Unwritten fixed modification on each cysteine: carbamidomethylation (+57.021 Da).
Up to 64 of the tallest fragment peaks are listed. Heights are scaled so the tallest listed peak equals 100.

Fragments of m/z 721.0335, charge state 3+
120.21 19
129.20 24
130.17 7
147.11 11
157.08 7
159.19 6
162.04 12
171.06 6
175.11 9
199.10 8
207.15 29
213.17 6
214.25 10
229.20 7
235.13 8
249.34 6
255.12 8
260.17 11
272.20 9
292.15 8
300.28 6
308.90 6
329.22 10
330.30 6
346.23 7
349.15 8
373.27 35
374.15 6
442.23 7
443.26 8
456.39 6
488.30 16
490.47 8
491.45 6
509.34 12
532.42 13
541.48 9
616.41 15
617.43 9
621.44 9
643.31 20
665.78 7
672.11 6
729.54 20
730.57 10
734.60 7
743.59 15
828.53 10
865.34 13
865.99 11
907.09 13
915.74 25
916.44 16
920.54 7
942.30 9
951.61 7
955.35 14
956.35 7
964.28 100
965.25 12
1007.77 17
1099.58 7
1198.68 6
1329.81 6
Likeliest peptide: FSPTQDRPESSTVLKDTPR
Estimated probability: 0.99
PTMs: none
Formula: C92H149N27O33
Calculated monoisotopic mass: 2160.0811 Da
Precursor error: -1.1 ppm
Share of listed intensity explained: 54%
From protein: Serine/arginine repetitive matrix 2 (Srrm2, A0A8I6A2Y2)
Organism: Rattus norvegicus
Residues whose order the peaks leave open: Q5-D6, P8-T12
Interpreted peaks: 175.11 y1, 272.20 y2, 373.27 y3, 488.30 y4, 616.41 y5, 308.90 y5^2+, 729.54 y6, 828.53 y7, 1329.81 y12, 743.59 y13^2+, 865.34 y15^2+, 915.74 y16^2+, 964.28 y17^2+, 643.31 y17^3+, 1007.77 y18^2+, 672.11 y18^3+, 235.13 b2, 157.08 y1-18, 255.12 y2-17, 734.60 y13-18^2+, 207.15 a2, 120.21 F immonium, 374.15 y3 13C, 730.57 y6 13C

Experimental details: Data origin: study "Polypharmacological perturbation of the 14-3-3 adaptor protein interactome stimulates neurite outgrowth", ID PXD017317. The sample was obtained from Rattus norvegicus. Experimental condition: material: cortical neuron lysate; time: 7 days in vitro; extract: GST-14-3-3 epsilon pull-down. Enzyme: trypsin. What were the spectra measured on? Orbitrap Fusion. Fragment tolerance: 0.5 m/z.